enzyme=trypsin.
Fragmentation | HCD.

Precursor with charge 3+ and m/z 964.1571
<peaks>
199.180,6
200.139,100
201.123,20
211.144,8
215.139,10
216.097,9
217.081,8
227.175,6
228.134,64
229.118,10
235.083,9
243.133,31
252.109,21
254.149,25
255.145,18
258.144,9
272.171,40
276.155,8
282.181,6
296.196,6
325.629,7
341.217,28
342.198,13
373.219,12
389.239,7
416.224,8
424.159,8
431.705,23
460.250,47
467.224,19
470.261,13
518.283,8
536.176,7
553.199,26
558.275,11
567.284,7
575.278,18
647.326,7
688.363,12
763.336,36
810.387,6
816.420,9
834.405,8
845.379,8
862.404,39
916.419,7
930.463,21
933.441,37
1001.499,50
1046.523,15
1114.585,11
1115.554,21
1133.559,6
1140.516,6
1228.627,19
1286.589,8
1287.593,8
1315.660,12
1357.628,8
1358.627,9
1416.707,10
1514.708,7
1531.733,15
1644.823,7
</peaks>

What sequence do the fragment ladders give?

The precursor, m/z 964.1571 with charge state 3+, has neutral mass 2889.449 Da.

Start at 19.018 (water plus a proton) and follow the y series from the C-terminus:
y2 272.171: +253.153 = a gap that may be P + R (this step gives no order)
y3 373.219: +101.048 = T
y4 460.250: +87.031 = S
y5 575.278: +115.028 = D
y6 688.363: +113.085 = L/I
y7 816.420: +128.057 = Q
y8 930.463: +114.043 = N
y9 1001.499: +71.036 = A
y10 1114.585: +113.086 = L/I
y11 1228.627: +114.042 = N
y12 1315.660: +87.033 = S
y13 1416.707: +101.047 = T
y14 1531.733: +115.026 = D
y15 1644.823: +113.090 = L/I
The last y ion falls 1245.63 short of MH+, which corresponds to unidentified residues

Reading from the N-terminal end, the b series starts at a proton (1.007):
b2 252.109: +251.102 = a gap that may be H + N (this step gives no order)
b4 424.159: +172.050 = a gap that may be D + G (this step gives no order)
b5 553.199: +129.040 = E
b7 763.336: +210.137 = a gap that may be L/I + P (this step gives no order)
b8 862.404: +99.068 = V
b9 933.441: +71.037 = A
b10 1046.523: +113.082 = L/I
b11 1133.559: +87.036 = S

b 1133.559 plus y 1644.823 differs from the neutral mass plus two protons by 113.08 = L/I

Reading, N- to C-terminus: <gap 251.102><gap 172.050>E<gap 210.137>VALSLLDTSNLANQLDST<gap 253.153> (unresolved stretches are given as masses). I and L are not distinguished.

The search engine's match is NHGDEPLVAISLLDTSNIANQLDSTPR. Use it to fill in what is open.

NH accounts for the 251.102 gap (calc. 251.102).
GD accounts for the 172.050 gap (calc. 172.048).
PL accounts for the 210.137 gap (calc. 210.137).
PR accounts for the 253.153 gap (calc. 253.154).
Whole peptide: calculated 2889.447 Da, measured 2889.449.

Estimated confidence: 99%
What each peak is:
internal LL-CO 199.180
internal NI-CO 200.139
internal IS 201.123
internal PL 211.144
internal DT 217.081
internal LL 227.175
internal NI 228.134
internal LD 229.118
b2-NH3 235.083
b2 252.109
y2-NH3 255.145
y2 272.171
b6++ 325.629
y3 373.219
b4 424.159
b8++ 431.705
y4 460.250
b9++ 467.224
b5-NH3 536.176
b5 553.199
b11-H2O++ 558.275
b11++ 567.284
y5 575.278
y6 688.363
b7 763.336
y7 816.420
a8 834.405
b8-NH3 845.379
b8 862.404
b9-NH3 916.419
y8 930.463
b9 933.441
y9 1001.499
b10 1046.523
y10 1114.585
b11-H2O 1115.554
b11 1133.559
y11 1228.627
y12 1315.660
y13 1416.707
y14-NH3 1514.708
y14 1531.733
y15 1644.823